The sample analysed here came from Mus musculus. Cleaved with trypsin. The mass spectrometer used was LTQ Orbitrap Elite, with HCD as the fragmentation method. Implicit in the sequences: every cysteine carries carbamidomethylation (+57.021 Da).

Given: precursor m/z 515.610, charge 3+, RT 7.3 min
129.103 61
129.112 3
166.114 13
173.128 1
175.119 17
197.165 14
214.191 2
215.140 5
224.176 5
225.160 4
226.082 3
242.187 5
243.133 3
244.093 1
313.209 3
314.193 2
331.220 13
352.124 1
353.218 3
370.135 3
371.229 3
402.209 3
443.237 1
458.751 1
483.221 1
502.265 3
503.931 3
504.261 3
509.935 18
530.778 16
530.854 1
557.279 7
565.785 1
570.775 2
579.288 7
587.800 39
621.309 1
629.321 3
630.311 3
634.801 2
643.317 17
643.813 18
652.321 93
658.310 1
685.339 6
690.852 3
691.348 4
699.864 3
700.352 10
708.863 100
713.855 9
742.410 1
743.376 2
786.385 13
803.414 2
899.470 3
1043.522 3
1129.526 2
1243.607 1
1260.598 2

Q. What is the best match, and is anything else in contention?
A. KLENGSITQNERR 99%

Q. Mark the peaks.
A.
- y_12^2, 708.863
- y_11^2, 652.321
- y_10^2, 587.800
- p-17^3, 509.935
- y_11-17^2, 643.813
- y_11-18^2, 643.317
- y_1, 175.119
- y_9^2, 530.778
- y_2, 331.220
- y_2^2, 166.114
- y_6-17, 786.385
- y_12-17^2, 700.352
- y_4-17, 557.279
- y_10-17^2, 579.288
- y_5-17, 685.339
- internal IT, 215.140
- b_2-18, 224.176
- b_2, 242.187
- b_2-17, 225.160
- internal LE, 243.133
- y_7-17, 899.470
- b_6, 629.321
- y_2-18, 313.209
- y_6^2, 402.209
- y_12-18^2, 699.864
- y_8^2, 502.265
- internal EN-18, 226.082
- b_3, 371.229
- b_3-18, 353.218
- y_9-17, 1043.522
- y_2-17, 314.193
- y_6, 803.414
- a_2, 214.191
- internal EN, 244.093
- b_7, 742.410
- y_7^2, 458.751
- y_3-17, 443.237

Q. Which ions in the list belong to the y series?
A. y1, y2, y6, y7, y8, y9, y10, y11 and y12.